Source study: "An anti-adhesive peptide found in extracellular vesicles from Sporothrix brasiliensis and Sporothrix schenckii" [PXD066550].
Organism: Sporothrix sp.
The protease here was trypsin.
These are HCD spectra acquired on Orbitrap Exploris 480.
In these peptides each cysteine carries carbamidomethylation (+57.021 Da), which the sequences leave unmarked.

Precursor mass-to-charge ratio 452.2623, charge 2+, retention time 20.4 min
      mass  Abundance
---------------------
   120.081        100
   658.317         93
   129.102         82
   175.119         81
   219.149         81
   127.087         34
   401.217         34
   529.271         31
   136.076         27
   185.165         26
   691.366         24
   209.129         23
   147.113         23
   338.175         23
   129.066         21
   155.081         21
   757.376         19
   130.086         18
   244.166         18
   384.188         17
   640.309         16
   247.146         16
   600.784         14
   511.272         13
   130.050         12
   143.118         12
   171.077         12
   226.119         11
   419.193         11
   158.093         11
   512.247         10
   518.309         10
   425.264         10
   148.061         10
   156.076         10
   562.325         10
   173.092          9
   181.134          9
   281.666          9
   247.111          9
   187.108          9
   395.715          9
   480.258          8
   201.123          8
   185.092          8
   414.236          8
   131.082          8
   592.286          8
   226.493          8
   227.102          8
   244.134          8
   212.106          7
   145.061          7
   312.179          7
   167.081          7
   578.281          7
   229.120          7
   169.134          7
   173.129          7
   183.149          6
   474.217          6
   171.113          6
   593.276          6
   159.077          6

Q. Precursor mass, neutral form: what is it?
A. The calculation (m/z − 1.00728) × 2 returns 902.510 Da.

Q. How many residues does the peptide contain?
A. 7 residues.

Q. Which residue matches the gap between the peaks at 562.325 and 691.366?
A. The peaks are 129.041 apart, matching glutamate (E) with residue mass 129.043.

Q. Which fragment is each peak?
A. y1 175.119, a2 185.165, y5 691.366, y1-NH3 158.093, y3 425.264, y4 562.325, y4++ 281.666, y2 312.179

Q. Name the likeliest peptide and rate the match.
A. LVEHIHR, 0.99

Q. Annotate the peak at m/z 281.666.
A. The ion y4++ gives the peak at m/z 281.666; it corresponds to the last 4 residues (HIHR), charge 2+.